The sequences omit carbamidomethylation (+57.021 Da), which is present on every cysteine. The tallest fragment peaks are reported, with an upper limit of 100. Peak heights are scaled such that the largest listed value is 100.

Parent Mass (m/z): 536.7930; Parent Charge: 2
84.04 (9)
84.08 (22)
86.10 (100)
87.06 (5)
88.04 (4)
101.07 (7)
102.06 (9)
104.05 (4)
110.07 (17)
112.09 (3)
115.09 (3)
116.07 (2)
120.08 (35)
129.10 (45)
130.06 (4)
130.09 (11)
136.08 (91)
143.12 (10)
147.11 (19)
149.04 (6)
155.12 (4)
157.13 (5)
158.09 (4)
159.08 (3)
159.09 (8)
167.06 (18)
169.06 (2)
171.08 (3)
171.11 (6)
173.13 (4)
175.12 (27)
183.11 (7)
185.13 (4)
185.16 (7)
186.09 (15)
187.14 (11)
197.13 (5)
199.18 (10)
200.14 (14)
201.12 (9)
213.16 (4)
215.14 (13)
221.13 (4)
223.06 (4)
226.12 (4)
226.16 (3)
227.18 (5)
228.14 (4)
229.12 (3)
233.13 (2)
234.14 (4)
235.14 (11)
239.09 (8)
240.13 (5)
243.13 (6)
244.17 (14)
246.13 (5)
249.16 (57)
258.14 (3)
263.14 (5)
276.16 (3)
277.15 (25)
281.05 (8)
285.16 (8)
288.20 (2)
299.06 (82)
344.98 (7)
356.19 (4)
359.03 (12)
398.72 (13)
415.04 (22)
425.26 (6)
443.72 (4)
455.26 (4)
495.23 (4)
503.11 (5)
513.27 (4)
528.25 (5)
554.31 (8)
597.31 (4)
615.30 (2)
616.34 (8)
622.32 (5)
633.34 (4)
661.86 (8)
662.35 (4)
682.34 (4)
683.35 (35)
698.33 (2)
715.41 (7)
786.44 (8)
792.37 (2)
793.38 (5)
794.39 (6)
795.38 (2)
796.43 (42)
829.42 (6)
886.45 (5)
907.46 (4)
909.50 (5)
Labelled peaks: y1 (175.12); y2 (288.20); y3 (425.26); y4 (554.31); y5 (683.35); y6 (796.43); y6++ (398.72); y7 (909.50); y7++ (455.26); b2 (277.15); y1-NH3 (158.09); a2 (249.16); E-H2O immonium (84.04); L/I immonium (86.10); E immonium (102.06); H immonium (110.07); R-NH3 immonium (112.09); Y immonium (136.08)
Interpretation: YLIEEHLR [0.99]
Elemental formula: C49H77N13O14 | Explained intensity: 40% | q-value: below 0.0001 | From protein: Nuclear cap-binding protein subunit 1 (100113558, A0A7M7H6K6) | Residues: 315-322 | Residues the ladder does not order: none

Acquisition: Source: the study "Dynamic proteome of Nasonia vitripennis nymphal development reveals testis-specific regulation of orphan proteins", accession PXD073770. Derived from Nasonia vitripennis. Proteins were subjected to digestion with trypsin. The mass spectrometer was Q Exactive HF.